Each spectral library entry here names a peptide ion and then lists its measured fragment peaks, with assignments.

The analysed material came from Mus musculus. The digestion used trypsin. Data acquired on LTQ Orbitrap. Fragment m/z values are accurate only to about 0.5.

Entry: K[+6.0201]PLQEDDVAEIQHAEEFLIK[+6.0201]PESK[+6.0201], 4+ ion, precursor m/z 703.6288
[240.3,325] y2
[361.4,299]
[448.4,96] y4-H2O
[466.4,158] y4
[487.5,262] y8^2
[517.6,86]
[561.3,172] y14^3
[574.6,88]
[587.3,122]
[598.6,105]
[600.6,199] y5
[604.3,86]
[628.2,153]
[651.9,163]
[660.7,152]
[670.4,263]
[685.5,192]
[686.6,187]
[694.4,123]
[695.1,502]
[713.6,194] y6
[720.5,507] y12^2
[721.2,222]
[733.9,175]
[734.7,112]
[775.3,165]
[776.1,386]
[784.6,118] y13^2
[790.7,157]
[815.6,247] b7-NH3 or b21^3
[816.9,149]
[817.6,203]
[832.6,189] b7
[841.0,159] y14^2
[847.0,86]
[849.2,88]
[852.4,554]
[855.6,248] b15^2
[858.3,987] b22^3
[859.1,430]
[861.2,121] y22^3
[893.5,483] y23^3
[894.4,94]
[905.7,239] y15^2
[911.8,150]
[920.3,963] b16^2
[921.2,146]
[931.4,118]
[941.2,140] y16^2
[942.0,110]
[985.1,111]
[993.8,633] b17^2
[994.7,147]
[1002.7,117] b9
[1041.6,137]
[1050.4,827] b18^2
[1051.3,99]
[1098.0,272]
[1105.9,155] y19^2
[1106.7,999] b19^2
[1107.4,922]
[1131.7,175] b10
[1132.6,86] b10 13C
[1170.9,97]
Posterior probability: 99%

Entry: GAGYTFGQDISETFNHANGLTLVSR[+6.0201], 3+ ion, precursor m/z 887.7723
[321.3,55]
[381.4,78]
[391.3,63]
[432.3,48] b5-H2O
[450.4,58] b5
[561.5,63]
[564.7,60]
[579.3,189] b6-H2O
[597.3,87] b6
[619.4,53]
[625.5,124]
[665.4,50]
[693.8,206]
[718.6,241] y13^2
[738.3,81]
[739.8,46]
[751.6,81] y7
[764.4,60] b8-H2O
[783.1,79] y14^2
[819.8,138]
[824.4,115]
[826.5,391] y15^2
[833.6,53]
[839.2,211] y23-H2O^3
[844.9,158]
[845.7,72]
[861.5,92]
[862.9,53]
[863.6,51] b16^2
[865.9,172]
[867.3,150]
[869.7,269]
[870.6,406]
[871.4,73]
[874.3,87]
[876.2,224]
[877.0,57]
[879.0,192]
[879.7,60]
[902.1,154]
[940.7,360] y17^2
[968.5,46]
[996.1,88]
[997.1,55]
[1003.9,118]
[1004.9,252] y18^2
[1024.7,135]
[1032.5,355]
[1033.3,999] y19^2
[1034.1,148]
[1073.9,54]
[1098.1,205]
[1105.5,108]
[1106.7,663] y20^2
[1107.5,315]
[1119.9,45]
[1139.9,78]
[1148.9,156]
[1156.1,49]
[1157.4,889] y21^2
[1176.1,50]
[1192.6,46]
[1203.8,50]
[1652.2,50]
Posterior probability: 99%